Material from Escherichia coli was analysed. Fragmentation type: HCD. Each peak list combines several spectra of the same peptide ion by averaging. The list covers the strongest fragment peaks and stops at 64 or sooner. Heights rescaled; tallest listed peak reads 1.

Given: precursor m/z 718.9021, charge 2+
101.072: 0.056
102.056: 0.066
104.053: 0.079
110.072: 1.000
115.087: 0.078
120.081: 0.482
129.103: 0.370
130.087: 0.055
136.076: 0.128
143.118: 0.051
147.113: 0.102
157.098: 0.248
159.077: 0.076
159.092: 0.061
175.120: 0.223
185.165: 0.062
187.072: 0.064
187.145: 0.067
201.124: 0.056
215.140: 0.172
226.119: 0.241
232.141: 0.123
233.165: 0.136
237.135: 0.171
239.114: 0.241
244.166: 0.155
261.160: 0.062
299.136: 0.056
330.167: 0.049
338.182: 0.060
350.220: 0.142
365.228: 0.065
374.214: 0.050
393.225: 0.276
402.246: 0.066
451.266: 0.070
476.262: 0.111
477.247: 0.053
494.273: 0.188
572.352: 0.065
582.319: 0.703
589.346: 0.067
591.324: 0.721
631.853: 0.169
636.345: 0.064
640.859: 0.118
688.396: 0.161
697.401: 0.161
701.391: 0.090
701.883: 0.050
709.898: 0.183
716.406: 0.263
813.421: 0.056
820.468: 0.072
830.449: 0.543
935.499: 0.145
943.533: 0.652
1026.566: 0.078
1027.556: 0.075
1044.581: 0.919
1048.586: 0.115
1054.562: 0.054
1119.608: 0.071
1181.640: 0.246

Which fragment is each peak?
{"y1": 175.120, "y2": 232.141, "y4": 402.246, "y6": 572.352, "y8": 716.406, "y9": 830.449, "y10": 943.533, "y11": 1044.581, "y12": 1181.640, "y12++": 591.324, "y13++": 640.859, "b1": 157.098, "b3": 393.225, "b4": 494.273, "b13++": 631.853, "y9-NH3": 813.421, "y11-H2O": 1026.566, "y11-NH3": 1027.556, "y12-H2O++": 582.319, "b4-H2O": 476.262, "b5-H2O": 589.346, "a1": 129.103, "a3": 365.228, "prec-H2O++": 709.898, "internal TL-CO": 187.145, "internal TL": 215.140, "internal VH": 237.135, "internal HT": 239.114, "internal VHT": 338.182, "internal VHTL": 451.266, "imm. H": 110.072}

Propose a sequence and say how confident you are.
[Carbamyl]-LVHTLNGSGLAVGR
Estimated confidence: confident, 99%

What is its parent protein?
Serine--tRNA ligase (serS, P0A8L1), residues 384 to 397.

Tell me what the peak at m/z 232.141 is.
The ion y2 accounts for m/z 232.141: the last 2 residues (GR), charge 1+.

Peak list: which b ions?
b1, b3, b4 and b13.